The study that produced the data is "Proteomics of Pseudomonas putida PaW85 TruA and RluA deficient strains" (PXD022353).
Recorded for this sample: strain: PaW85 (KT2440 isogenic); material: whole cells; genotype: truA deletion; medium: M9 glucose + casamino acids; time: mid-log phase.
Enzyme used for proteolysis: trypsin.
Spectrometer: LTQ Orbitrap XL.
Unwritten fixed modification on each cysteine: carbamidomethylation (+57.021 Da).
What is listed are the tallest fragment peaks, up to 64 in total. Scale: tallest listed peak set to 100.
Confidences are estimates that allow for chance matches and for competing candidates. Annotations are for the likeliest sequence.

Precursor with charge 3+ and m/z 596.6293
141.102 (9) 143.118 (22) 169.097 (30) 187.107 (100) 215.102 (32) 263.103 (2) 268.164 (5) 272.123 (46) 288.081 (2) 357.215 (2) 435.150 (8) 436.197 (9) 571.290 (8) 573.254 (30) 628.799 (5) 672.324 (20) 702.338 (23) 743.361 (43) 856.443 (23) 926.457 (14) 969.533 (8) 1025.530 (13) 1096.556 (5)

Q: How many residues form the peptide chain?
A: Length: 16 residues.

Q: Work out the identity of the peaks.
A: [(187.11, "a2"), (215.10, "b2"), (263.10, "int FD"), (272.12, "b3"), (288.08, "int DGD"), (435.15, "int FDGD"), (436.20, "y3"), (571.29, "y10^2"), (573.25, "y4"), (628.80, "y11^2"), (672.32, "y5"), (702.34, "y12^2"), (743.36, "y6"), (856.44, "y7"), (969.53, "y8")]

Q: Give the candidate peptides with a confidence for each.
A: DVGIFDGDLLAVHTCR
Match confidence: firm

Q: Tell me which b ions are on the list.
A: b2 and b3.

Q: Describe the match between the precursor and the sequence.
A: Theory gives m/z 596.6297; the error is then -0.6 ppm.

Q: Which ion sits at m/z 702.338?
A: Identity of m/z 702.338: y12^2 - the last 12 residues (FDGDLLAVHTCR), charge 2+.